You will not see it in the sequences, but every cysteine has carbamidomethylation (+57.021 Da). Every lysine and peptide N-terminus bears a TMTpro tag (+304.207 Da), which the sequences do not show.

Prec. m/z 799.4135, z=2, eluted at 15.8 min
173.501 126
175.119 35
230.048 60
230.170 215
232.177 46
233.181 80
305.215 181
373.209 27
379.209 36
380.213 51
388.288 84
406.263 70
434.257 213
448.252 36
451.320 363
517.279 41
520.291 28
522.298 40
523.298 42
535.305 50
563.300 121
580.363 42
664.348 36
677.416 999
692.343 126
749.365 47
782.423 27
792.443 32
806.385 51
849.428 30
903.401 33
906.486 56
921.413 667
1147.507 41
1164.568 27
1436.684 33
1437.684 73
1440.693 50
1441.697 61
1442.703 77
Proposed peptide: EEEGGDPEK
Conf.: very strong
PTMs: only the fixed ones | Elemental formula: C55[13C]14H110N12[15N]4O26 | Precursor error: -0.2 ppm | Cleavages seen: 8 of 8 | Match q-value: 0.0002 | Protein: Phospholipid-transporting ATPase ABCA3 (Abca3, A0A0G2K1Q8) | Order not shown by the fragments: none
Ions assigned: 305.215 is cleaved tag, 406.263 is a1, 434.257 is b1, 451.320 is y1, 535.305 is a2, 563.300 is b2, 580.363 is y2, 664.348 is a3, 677.416 is y3, 692.343 is b3, 749.365 is b4, 792.443 is y4, 806.385 is b5, 903.401 is b6-H2O, 906.486 is y6, 921.413 is b6, 1147.507 is b8, 1164.568 is y8

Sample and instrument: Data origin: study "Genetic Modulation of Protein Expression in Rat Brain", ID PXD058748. Sample species: Rattus norvegicus. The sample: material: whole brain. The protease used was trypsin. Setup: Orbitrap Fusion, HCD.